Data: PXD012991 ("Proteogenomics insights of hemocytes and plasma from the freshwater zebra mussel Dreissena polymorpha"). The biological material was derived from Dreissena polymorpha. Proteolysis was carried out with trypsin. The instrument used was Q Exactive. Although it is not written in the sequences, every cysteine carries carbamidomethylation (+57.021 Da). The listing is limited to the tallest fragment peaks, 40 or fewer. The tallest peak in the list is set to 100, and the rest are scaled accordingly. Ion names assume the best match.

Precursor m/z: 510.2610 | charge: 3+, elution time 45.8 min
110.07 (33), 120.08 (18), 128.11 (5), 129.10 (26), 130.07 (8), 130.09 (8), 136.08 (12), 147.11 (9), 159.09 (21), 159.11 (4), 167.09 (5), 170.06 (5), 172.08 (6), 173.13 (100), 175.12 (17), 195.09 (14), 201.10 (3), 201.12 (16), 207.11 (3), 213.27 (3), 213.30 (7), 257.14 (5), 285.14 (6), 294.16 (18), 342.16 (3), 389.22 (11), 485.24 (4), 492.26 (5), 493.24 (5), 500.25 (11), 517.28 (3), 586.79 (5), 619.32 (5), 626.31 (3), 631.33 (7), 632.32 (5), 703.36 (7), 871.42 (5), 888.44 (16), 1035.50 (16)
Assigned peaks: 173.13 (a2) | 110.07 (Imm-H) | 129.10 (y1-H2O) | 159.09 (Imm-W) | 294.16 (int. VGH) | 120.08 (Imm-F) | 1035.50 (y9) | 888.44 (y8) | 201.12 (b2) | 195.09 (int. GH) | 500.25 (y4-NH3) | 389.22 (y3) | 147.11 (y1) | 130.09 (y1-NH3) | 703.36 (y5) | 285.14 (int. HF) | 586.79 (y10++) | 257.14 (int. HF-CO) | 871.42 (y8-NH3) | 167.09 (int. GH-CO) | 342.16 (int. GHF) | 517.28 (y4)
Rank 1: SLVGHFGGAWQNQK - confident, 99%
Monoisotopic mass: 1527.7583 Da | Intensity explained: 77% | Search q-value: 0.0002 | From protein: Hydroxylamine reductase (DPMN_015673, A0A9D4S3U6) | Residues: 368-381 | Protein's organism: Dreissena polymorpha | Measured neutral mass: 1527.761 Da